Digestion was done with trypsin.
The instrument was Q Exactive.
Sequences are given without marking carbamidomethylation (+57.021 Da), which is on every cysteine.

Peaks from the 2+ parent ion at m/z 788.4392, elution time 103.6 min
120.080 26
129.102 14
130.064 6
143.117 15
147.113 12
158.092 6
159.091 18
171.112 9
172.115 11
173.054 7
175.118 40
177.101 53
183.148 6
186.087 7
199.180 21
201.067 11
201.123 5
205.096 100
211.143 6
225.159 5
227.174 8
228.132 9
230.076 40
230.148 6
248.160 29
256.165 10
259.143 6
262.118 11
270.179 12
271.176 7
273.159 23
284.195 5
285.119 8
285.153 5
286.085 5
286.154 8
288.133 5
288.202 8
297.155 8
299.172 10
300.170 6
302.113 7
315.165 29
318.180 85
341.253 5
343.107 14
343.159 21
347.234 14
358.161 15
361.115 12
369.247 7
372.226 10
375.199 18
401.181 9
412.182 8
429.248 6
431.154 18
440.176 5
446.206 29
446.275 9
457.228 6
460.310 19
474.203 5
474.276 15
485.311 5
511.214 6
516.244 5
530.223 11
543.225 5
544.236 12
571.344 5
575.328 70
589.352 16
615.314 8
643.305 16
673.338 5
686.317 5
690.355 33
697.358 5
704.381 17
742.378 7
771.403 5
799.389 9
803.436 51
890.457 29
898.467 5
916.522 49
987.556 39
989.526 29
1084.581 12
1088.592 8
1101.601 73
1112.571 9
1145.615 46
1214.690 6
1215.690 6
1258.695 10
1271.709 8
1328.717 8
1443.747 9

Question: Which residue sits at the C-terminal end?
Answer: Lysine, symbol K.

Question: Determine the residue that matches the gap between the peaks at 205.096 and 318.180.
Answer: The separation is 113.084, consistent with leucine or isoleucine (L/I) at residue mass 113.084.

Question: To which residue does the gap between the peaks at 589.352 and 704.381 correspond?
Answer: Observed 115.029, residue mass 115.027, matched to aspartate (D).

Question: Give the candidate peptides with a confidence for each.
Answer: GFLIGVVWDELVTK
Confidence: very high

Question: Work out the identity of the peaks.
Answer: immonium F (120.080); y1-H2O+ (129.102); y1+ (147.113); immonium W (159.091); a2+ (177.101); b2+ (205.096); y2-H2O+ (230.148); y2+ (248.160); int GVV (256.165); int IGV (270.179); int LIG (284.195); b3-H2O+ (300.170); b3+ (318.180); int DEL (358.161); int IGVV (369.247); int VWD (401.181); int WDE (431.154); int DELV (457.228); y4+ (460.310); int VWDE (530.223); int WDEL (544.236); y5-H2O+ (571.344); y5+ (589.352); y6+ (704.381); y7+ (890.457); y8+ (989.526); y9+ (1088.592); y10+ (1145.615); y11+ (1258.695); b12+ (1328.717)